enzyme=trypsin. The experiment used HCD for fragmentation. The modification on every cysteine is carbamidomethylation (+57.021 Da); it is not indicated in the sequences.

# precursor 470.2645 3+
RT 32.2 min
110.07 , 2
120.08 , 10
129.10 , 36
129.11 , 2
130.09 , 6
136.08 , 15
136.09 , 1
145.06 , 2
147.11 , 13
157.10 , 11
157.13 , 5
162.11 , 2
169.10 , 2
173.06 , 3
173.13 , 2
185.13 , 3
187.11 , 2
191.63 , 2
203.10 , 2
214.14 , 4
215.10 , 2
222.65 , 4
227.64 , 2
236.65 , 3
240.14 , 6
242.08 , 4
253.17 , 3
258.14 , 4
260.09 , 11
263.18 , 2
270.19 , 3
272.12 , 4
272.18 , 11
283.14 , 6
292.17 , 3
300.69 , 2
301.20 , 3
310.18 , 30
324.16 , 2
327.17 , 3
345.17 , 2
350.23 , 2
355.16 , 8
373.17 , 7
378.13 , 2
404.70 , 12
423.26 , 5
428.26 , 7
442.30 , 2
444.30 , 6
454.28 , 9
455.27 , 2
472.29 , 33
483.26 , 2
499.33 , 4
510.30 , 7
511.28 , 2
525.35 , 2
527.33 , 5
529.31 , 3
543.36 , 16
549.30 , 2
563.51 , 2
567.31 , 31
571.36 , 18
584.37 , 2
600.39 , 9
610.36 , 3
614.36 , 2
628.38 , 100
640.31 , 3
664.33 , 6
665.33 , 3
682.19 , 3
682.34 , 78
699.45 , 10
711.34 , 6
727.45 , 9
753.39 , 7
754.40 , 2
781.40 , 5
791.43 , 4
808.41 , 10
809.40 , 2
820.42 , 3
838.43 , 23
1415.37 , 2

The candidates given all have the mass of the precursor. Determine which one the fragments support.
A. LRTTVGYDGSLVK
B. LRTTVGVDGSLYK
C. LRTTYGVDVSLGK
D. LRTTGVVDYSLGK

B, namely LRTTVGVDGSLYK. Count the b and y ions that match: 8 for A, 14 for B, 4 for C and 10 for D.

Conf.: 99%
Interpreted peaks: 129.10 [y1-H2O+], 129.11 [immonium R], 130.09 [y1-NH3+], 136.08 [immonium Y], 145.06 [internal-GS], 147.11 [y1+], 157.10 [internal-VG], 173.06 [internal-DG], 187.11 [internal-VD-CO], 203.10 [internal-TT], 215.10 [internal-VD], 227.64 [b4-H2O++], 236.65 [b4++], 240.14 [internal-TVG-H2O], 242.08 [internal-DGS-H2O], 253.17 [b2-NH3+], 258.14 [internal-TVG], 260.09 [internal-DGS], 270.19 [b2+], 272.12 [internal-GVD], 292.17 [y2-H2O+], 310.18 [y2+], 373.17 [internal-DGSL], 423.26 [y3+], 444.30 [a4+], 454.28 [b4-H2O+], 472.29 [b4+], 510.30 [y4+], 543.36 [a5+], 549.30 [y5-H2O+], 567.31 [y5+], 571.36 [b5+], 600.39 [a6+], 610.36 [b6-H2O+], 628.38 [b6+], 664.33 [y6-H2O+], 682.34 [y6+], 699.45 [a7+], 727.45 [b7+], 781.40 [y7+], 820.42 [y8-H2O+], 838.43 [y8+]